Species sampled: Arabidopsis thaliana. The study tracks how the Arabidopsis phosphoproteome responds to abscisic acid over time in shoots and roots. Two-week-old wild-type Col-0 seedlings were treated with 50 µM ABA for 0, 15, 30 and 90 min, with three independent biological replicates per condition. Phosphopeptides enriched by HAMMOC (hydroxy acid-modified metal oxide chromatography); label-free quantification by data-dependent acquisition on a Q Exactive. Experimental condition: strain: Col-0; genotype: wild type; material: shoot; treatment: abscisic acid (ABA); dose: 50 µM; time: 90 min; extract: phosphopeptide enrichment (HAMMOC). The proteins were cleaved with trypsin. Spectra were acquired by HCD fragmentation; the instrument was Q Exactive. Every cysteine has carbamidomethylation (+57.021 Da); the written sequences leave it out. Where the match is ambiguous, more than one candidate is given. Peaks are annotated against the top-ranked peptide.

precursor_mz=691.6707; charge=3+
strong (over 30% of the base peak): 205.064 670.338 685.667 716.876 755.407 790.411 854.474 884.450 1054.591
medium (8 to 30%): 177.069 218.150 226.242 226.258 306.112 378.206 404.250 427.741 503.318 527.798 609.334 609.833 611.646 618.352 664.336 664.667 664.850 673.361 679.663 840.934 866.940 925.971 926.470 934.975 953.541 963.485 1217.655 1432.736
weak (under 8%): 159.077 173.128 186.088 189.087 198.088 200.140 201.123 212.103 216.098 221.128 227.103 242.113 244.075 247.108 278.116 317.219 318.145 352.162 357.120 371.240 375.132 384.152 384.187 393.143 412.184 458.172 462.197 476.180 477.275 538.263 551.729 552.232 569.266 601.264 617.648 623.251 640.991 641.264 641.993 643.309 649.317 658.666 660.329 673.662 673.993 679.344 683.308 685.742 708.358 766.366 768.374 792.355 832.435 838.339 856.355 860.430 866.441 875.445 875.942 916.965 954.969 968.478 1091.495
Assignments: 218.150: y2, 317.219: y3, 404.250: y4, 503.318: y5, 618.352: y6, 755.407: y7, 378.206: y7++, 854.474: y8, 427.741: y8++, 953.541: y9, 477.275: y9++, 1054.591: y10, 527.798: y10++, 1217.655: y11, 609.334: y11++, 673.361: y12++, 1432.736: y13, 716.876: y13++, 790.411: y14++, 840.934: y15++, 884.450: y16++, 934.975: y17++, 963.485: y18++, 205.064: b2, 306.112: b3, 393.143: b4, 641.264: b6, 856.355: b8, 200.140: y2-H2O, 201.123: y2-NH3, 664.850: y12-NH3++, 708.358: y13-NH3++, 875.445: y16-H2O++, 875.942: y16-NH3++, 925.971: y17-H2O++, 954.969: y18-NH3++, 242.113: b3-CH4SO, 375.132: b4-H2O, 476.180: b5-H2O, 623.251: b6-H2O, 792.355: b8-CH4SO, 838.339: b8-H2O, 177.069: a2, 278.116: a3, 670.338: precursor-CH4SO+++, 685.667: precursor-H2O+++, 159.077: int GT, 189.087: int TS, 198.088: int SQ-H2O, 216.098: int SQ, 352.162: int VHD, 609.833: y11++ isotope, 926.470: y17-H2O++ isotope
Likeliest peptide: M[Oxidation]GTSTFSQYTVVHDVSVAK, probability 0.99
Molecular formula: C90H141N23O31S
Calculated mass: 2071.9885 Da
Neutral mass: 2071.990 Da
Order not fixed by the main ion series: A18-K19